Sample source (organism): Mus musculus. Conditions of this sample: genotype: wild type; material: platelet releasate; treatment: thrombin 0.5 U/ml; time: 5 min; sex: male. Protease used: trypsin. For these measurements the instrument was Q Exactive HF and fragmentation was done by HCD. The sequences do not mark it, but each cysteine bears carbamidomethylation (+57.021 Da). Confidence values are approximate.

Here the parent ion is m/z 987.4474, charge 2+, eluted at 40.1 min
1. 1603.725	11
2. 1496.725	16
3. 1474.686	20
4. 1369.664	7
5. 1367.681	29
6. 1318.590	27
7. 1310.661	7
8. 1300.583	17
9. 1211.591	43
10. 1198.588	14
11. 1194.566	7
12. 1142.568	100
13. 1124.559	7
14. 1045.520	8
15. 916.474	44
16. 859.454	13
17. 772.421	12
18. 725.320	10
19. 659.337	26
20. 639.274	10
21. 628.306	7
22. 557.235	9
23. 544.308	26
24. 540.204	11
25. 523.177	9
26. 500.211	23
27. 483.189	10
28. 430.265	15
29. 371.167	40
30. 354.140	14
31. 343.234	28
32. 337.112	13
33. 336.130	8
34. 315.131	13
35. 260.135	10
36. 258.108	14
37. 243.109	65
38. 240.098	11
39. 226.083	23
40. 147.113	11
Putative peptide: NQQEGVCP[Oxidation]EGSIDNSPVK
ID confidence: 0.70
Observed mass: 1972.880 Da
Assigned peaks:
243.109: b2
916.474: y9
371.167: b3
343.234: y3
1318.590: y12
544.308: y5
659.337: y6
500.211: b4
226.083: b2-NH3
1474.686: y14
1300.583: y12-H2O
430.265: y4
354.140: b3-NH3
258.108: internal QE
315.131: internal QEG
859.454: y8
772.421: y7
1603.725: y15
540.204: b5-NH3
147.113: y1
240.098: internal QE-H2O
639.274: b6-NH3
483.189: b4-NH3
557.235: b5
1045.520: y10